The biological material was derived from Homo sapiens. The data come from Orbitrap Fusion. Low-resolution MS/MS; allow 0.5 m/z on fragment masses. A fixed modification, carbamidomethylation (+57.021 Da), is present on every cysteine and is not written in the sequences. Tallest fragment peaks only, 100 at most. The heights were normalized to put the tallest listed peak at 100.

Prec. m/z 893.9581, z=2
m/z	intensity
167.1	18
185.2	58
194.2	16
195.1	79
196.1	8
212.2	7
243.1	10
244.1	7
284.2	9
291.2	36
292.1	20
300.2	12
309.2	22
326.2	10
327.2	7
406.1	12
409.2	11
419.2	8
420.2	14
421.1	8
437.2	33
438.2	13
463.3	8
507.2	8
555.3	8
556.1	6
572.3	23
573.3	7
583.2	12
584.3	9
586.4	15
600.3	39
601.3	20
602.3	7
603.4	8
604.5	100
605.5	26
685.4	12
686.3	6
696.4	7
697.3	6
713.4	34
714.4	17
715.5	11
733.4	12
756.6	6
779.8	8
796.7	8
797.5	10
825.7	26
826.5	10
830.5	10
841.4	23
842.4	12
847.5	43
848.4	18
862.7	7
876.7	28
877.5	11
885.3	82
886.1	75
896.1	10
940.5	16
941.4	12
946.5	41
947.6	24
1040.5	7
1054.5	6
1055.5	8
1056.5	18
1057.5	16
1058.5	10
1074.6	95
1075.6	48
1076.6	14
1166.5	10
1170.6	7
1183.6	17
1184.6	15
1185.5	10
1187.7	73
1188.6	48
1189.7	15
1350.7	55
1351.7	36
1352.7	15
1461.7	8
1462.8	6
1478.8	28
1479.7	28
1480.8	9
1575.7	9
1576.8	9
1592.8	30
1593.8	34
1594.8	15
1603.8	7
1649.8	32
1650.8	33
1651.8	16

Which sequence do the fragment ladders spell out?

Given a precursor m/z of 893.9581 and a charge of 2+, the neutral mass equals 1785.902 Da.

y series, reading in from the C-terminus, initial value water plus a proton (19.018):
y ion 185.2: +166.2 = an unresolved gap
y ion 507.2: +322.0 = an unresolved gap
y ion 604.5: +97.3 = P
y ion 733.4: +128.9 = E
y ion 847.5: +114.1 = N
y ion 946.5: +99.0 = V
y ion 1074.6: +128.1 = K/Q
y ion 1187.7: +113.1 = L/I
y ion 1350.7: +163.0 = Y
y ion 1478.8: +128.1 = K/Q
y ion 1592.8: +114.0 = N
y ion 1649.8: +57.0 = G
What is left from the last y ion to MH+: 137.1 = H

b ions: N-terminus first, starting mass one proton (1.007):
b2 195.1: +194.1 = possibly G + H, or P + P
b3 309.2: +114.1 = N
b4 437.2: +128.0 = K/Q
b5 600.3: +163.1 = Y
b6 713.4: +113.1 = L/I
b7 841.4: +128.0 = K/Q
b8 940.5: +99.1 = V
b9 1054.5: +114.0 = N
b10 1183.6: +129.1 = E

So far the sequence reads HGN(K/Q)YL(K/Q)VNEP[322.0][166.2], with masses in place of the unread parts. L = Leu or Ile.

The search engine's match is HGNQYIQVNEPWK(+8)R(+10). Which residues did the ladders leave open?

322.0 = WK(+8) (calculated 322.188)
166.2 = R(+10) (calculated 166.109)
Peptide mass: 1785.903 Da (calculated).

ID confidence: firm, 99%
Fragment assignments:
- 604.5: y4
- 1074.6: y8
- 885.3: precursor-H2O 2+
- 195.1: b2
- 1187.7: y9
- 185.2: y1
- 1350.7: y10
- 1075.6: y8 isotope
- 1188.6: y9 isotope
- 847.5: y6
- 946.5: y7
- 600.3: b5
- 291.2: b3-H2O
- 1351.7: y10 isotope
- 713.4: b6
- 1593.8: y12 isotope
- 1650.8: y13 isotope
- 437.2: b4
- 1649.8: y13
- 1592.8: y12
- 1479.7: y11 isotope
- 1478.8: y11
- 605.5: y4 isotope
- 825.7: y13 2+
- 947.6: y7 isotope
- 572.3: a5
- 841.4: b7
- 309.2: b3
- 601.3: b5 isotope
- 848.4: y6 isotope
- 167.1: a2 or y1-H2O
- 1056.5: y8-H2O
- 714.4: b6 isotope
- 1183.6: b10
- 940.5: b8
- 586.4: y4-H2O
- 1184.6: b10 isotope
- 420.2: b4-NH3
- 438.2: b4 isotope
- 733.4: y5
- 583.2: b5-NH3
- 685.4: a6
- 842.4: b7 isotope
- 941.4: b8 isotope
- 409.2: a4
- 1166.5: b10-NH3
- 830.5: y6-NH3
- 1461.7: y11-NH3
- 507.2: y3
- 419.2: b4-H2O
- 696.4: b6-NH3
- 1170.6: y9-NH3
- 1462.8: y11-NH3 isotope
- 1054.5: b9